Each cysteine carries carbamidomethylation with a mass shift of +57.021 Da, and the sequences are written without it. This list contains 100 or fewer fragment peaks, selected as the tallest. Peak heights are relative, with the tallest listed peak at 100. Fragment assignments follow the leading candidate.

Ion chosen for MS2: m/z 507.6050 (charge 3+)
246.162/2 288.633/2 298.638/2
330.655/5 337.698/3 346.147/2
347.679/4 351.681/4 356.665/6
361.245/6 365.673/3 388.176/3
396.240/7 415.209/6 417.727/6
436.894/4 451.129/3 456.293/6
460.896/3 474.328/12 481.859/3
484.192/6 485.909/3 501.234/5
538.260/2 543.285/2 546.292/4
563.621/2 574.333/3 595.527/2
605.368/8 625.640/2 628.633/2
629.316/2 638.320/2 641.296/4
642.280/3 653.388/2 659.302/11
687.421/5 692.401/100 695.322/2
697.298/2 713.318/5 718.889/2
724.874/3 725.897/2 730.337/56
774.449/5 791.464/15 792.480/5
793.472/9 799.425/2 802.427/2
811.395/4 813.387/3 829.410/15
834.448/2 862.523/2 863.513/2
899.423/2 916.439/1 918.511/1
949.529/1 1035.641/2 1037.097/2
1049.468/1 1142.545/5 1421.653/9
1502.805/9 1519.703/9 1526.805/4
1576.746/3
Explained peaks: [(692.401, "y5"), (730.337, "b7"), (791.464, "y6"), (829.410, "b8"), (474.328, "y3"), (659.302, "b6"), (605.368, "y4"), (396.240, "y6 2+"), (356.665, "b7-H2O 2+"), (415.209, "b8 2+"), (361.245, "y2"), (501.234, "int KDEQ"), (1142.545, "b11-H2O"), (774.449, "y6-NH3"), (713.318, "b7-NH3"), (641.296, "b6-H2O"), (811.395, "b8-H2O"), (337.698, "y5-H2O 2+"), (365.673, "b7 2+"), (642.280, "b6-NH3"), (862.523, "y7"), (899.423, "b9-NH3"), (916.439, "b9"), (949.529, "y8")]
ID: AKDEQSAVSMLK(hib)K
ID confidence: 80%
Alternative assignments: AKDEQSAVSMLKK(hib) (10%)
These differ only in where the modification sits.
Source protein: Spectrin beta chain, non-erythrocytic 1 (Sptbn1, Q62261); Location: 1621-1633; Protein's organism: Mus musculus; Precursor neutral mass: 1519.793 Da

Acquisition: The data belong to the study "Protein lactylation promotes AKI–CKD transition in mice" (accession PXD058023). Sampled organism(s): Mus musculus. Recorded for this sample: material: kidney. enzyme=trypsin. Measurements were performed with timsTOF Pro as the instrument. The peak lists were processed by MaxQuant, which moves fragments of known charge to their 1+ m/z.